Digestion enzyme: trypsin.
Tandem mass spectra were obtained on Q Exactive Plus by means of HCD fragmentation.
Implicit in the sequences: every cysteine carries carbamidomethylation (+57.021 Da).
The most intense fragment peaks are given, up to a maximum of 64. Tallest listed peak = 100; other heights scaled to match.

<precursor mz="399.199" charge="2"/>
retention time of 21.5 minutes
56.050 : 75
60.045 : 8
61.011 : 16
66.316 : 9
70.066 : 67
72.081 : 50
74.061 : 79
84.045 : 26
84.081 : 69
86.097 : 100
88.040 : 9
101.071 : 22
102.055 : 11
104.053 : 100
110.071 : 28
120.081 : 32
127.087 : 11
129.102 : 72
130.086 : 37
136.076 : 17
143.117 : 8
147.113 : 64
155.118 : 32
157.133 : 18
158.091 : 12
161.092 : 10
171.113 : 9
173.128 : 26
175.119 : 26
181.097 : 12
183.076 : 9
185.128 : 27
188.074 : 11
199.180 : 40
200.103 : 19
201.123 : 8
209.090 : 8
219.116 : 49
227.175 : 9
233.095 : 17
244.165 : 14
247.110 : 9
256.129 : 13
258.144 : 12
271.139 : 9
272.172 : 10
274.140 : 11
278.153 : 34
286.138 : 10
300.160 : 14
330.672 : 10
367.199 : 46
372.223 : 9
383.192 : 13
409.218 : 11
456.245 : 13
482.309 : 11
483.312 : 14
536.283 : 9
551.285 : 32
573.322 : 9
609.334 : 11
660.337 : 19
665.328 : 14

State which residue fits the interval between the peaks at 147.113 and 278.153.
gap=131.040; residue=methionine (M); residue mass=131.040

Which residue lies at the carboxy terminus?
Lysine, written K.

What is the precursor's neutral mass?
The neutral mass is 796.383 Da, from (m/z − 1.00728) × 2.

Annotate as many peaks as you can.
S immonium 60.045; V immonium 72.081; K-NH3 immonium 84.081; M immonium 104.053; y1-H2O 129.102; y1-NH3 130.086; y1 147.113; a2 219.116; b2 247.110; internal VSS-H2O 256.129; internal VSS 274.140; y2 278.153; precursor-CH4SO²⁺ 367.199; b5-CH4SO 456.245; y5 551.285

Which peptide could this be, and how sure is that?
- M(+15.99)VSSVMK | very likely, 95%

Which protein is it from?
Neuron-specific calcium-binding protein hippocalcin (Hpca, P84075), residues 131 to 137 (other genes whose proteins hold it: 2).

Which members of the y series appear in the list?
y1, y2 and y5.

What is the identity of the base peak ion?
Ion: M immonium. m/z: 104.053. Corresponds to the immonium ion of methionine.